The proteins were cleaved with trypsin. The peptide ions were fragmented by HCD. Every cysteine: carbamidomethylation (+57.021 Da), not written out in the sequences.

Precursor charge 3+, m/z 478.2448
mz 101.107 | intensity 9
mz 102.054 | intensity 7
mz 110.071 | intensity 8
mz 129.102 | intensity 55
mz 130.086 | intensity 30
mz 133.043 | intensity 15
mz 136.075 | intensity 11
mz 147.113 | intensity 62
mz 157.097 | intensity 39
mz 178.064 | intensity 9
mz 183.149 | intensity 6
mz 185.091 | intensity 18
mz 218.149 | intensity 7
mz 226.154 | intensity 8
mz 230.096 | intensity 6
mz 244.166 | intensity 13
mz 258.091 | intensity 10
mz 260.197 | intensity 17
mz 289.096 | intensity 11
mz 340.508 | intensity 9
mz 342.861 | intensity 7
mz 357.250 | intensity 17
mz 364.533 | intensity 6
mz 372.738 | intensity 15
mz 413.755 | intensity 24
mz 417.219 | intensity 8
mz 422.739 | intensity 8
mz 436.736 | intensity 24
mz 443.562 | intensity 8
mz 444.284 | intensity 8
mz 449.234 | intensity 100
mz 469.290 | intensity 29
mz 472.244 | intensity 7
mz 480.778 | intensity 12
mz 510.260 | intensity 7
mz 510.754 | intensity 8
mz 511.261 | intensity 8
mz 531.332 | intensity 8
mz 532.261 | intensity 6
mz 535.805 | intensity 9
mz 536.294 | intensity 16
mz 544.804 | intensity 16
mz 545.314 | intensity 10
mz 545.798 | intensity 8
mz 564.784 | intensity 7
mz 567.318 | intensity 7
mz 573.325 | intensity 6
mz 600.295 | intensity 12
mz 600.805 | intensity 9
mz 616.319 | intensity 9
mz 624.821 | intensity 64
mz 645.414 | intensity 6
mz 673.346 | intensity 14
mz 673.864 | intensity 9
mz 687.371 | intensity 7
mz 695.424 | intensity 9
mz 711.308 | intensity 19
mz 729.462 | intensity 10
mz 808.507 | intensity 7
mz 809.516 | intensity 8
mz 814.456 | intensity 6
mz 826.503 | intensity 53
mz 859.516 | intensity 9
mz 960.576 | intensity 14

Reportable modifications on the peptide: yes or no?
Negative.

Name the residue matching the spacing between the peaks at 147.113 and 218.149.
Taking the difference yields 71.036, in agreement with alanine (A), residue mass 71.037.

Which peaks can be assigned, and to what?
y1 +K (147.113), y2 +A (218.149), y7(2+) (372.738), y9(2+) +TD (480.778), y10(2+) +Q (544.804), y11(2+) +C (624.821), y12(2+) +P (673.346), y12(3+) (449.234), b2 +SP (185.091), y1-H2O (129.102), y1-NH3 (130.086), y10-H2O(2+) (535.805), y10-NH3(2+) (536.294), a2 (157.097), parent-H2O(3+) (472.244), immonium K (101.107), immonium C(cam) (133.043)

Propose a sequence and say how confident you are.
SPCQTDVLRSAAK (confident, 99%)